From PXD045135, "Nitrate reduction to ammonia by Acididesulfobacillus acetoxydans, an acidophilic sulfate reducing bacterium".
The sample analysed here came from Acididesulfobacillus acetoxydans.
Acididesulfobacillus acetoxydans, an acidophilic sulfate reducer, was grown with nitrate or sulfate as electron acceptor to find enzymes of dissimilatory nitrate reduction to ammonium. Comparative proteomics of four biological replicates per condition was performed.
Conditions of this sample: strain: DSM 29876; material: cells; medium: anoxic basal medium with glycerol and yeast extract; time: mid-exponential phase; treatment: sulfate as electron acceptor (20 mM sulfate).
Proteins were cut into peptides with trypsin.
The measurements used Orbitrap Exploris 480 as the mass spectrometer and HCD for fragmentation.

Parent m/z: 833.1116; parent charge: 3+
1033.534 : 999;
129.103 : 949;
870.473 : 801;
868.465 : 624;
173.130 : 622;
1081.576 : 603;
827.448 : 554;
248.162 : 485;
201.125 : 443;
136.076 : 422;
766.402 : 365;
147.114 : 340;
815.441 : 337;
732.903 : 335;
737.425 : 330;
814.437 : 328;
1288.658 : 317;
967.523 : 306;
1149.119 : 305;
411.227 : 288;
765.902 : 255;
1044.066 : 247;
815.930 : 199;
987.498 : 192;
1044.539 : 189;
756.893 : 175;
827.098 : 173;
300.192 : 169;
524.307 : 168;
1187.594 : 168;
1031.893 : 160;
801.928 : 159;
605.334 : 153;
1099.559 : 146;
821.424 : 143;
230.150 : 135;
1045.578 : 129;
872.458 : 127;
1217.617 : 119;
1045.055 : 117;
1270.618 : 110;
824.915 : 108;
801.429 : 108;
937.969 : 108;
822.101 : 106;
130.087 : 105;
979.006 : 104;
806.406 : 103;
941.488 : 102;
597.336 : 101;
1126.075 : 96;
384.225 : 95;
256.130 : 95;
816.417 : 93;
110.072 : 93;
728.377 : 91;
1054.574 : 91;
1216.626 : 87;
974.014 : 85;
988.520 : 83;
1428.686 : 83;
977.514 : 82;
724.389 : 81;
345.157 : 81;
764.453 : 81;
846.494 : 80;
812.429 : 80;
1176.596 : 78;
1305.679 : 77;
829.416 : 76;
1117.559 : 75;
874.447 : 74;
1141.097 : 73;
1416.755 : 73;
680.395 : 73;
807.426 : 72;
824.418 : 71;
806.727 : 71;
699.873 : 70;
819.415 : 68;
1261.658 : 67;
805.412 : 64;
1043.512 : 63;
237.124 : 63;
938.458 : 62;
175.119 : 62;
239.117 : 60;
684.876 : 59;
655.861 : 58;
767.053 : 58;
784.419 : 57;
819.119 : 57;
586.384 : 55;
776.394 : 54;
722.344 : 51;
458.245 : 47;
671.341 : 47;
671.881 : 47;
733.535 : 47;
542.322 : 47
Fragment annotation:
* 147.114 = y1
* 248.162 = y2
* 411.227 = y3
* 524.307 = y4
* 680.395 = y6
* 737.425 = y7
* 868.465 = y8
* 967.523 = y9
* 1081.576 = y10
* 605.334 = y11^2+
* 655.861 = y12^2+
* 732.903 = y14^2+
* 814.437 = y15^2+
* 1099.559 = y20^2+
* 1149.119 = y21^2+
* 766.402 = y21^3+
* 201.125 = b2
* 300.192 = b3
* 542.322 = b5
* 870.473 = b8
* 1033.534 = b9
* 1187.594 = b11
* 1288.658 = b12
* 1416.755 = b13
* 765.902 = b14^2+
* 815.441 = b15^2+
* 937.969 = b18^2+
* 987.498 = b19^2+
* 1044.066 = b20^2+
* 129.103 = y1-18
* 130.087 = y1-17
* 230.150 = y2-18
* 724.389 = y14-17^2+
* 805.412 = y15-18^2+
* 1270.618 = b12-18
* 699.873 = b13-18^2+
* 756.893 = b14-18^2+
* 979.006 = b19-17^2+
* 173.130 = a2
* 827.098 = precursor-18^3+
* 827.448 = precursor-17^3+
* 256.130 = internal PGT
* 384.225 = internal PGTK
* 597.336 = internal PGTKNV
* 136.076 = immonium Y
Ranking:
#1 TVVIERGDYPGTKNVMGGVLYTK: secure, 99%
Chemical formula: C111H181N29O34S; Share of listed intensity explained: 73%